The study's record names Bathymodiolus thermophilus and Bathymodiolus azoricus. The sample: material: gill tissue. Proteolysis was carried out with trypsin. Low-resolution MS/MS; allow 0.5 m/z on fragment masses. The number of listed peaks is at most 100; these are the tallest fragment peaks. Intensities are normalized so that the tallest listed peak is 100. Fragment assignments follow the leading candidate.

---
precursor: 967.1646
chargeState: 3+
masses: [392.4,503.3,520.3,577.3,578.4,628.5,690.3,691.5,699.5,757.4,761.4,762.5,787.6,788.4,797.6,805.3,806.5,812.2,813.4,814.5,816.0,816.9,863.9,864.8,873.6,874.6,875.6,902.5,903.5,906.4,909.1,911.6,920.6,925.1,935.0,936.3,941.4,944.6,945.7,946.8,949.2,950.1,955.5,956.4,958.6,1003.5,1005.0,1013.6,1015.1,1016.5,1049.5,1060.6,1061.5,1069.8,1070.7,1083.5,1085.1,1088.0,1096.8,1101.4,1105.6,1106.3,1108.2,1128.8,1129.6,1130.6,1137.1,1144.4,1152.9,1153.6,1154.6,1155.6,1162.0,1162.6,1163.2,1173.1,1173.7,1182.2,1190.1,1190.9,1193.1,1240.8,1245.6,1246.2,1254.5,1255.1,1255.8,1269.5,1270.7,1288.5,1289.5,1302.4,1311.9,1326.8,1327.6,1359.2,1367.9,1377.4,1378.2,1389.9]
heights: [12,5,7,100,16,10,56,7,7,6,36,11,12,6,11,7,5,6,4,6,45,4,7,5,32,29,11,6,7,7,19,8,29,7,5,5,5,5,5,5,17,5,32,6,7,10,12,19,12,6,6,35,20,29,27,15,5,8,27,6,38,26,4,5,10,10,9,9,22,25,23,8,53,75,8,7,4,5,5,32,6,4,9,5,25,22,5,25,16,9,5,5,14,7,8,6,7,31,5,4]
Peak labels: y3 +NMK (392.4) | y4 +Q (520.3) | y5 +G (577.3) | y6 +L (690.3) | y7 +A (761.4) | y9 +EL (1003.5) | y10 +G (1060.6) | y11 +L (1173.7) | y12 +D (1288.5) | y15++ +PST (787.6) | y16++ +G (816.0) | y17++ +D (873.6) | y18++ +A (909.1) | y20++ +VL (1015.1) | y24++ (1193.1) | b6 (628.5) | b7 +A (699.5) | b11 (1083.5) | b13 +AD (1269.5) | b14 +G (1326.8) | b18++ (863.9) | b19++ +L (920.6) | b20++ +G (949.2) | b21++ +E (1013.6) | b22++ +L (1069.8) | b23++ +A (1105.6) | b24++ +L (1162.0) | b25++ +G (1190.9) | b26++ +Q (1254.5) | b27++ +N (1311.9) | b28++ +M (1377.4) | y4-NH3 (503.3) | b17-H2O++ (797.6) | b19-H2O++ (911.6) | b23-H2O++ (1096.8) | y5 iso1 (578.4) | y6 iso1 (691.5) | y7 iso1 (762.5) | y10 iso1 (1061.5) | b13 iso1 (1270.7) | y12 iso1 (1289.5)
Ranked matches: {"TGDKIIAGDVLADGPSTDLGELALGQNMK": 0.50, "TGDKILAGDVLADGPSTDLGELALGQNMK": 0.50}
Mass alone cannot separate the I and L versions.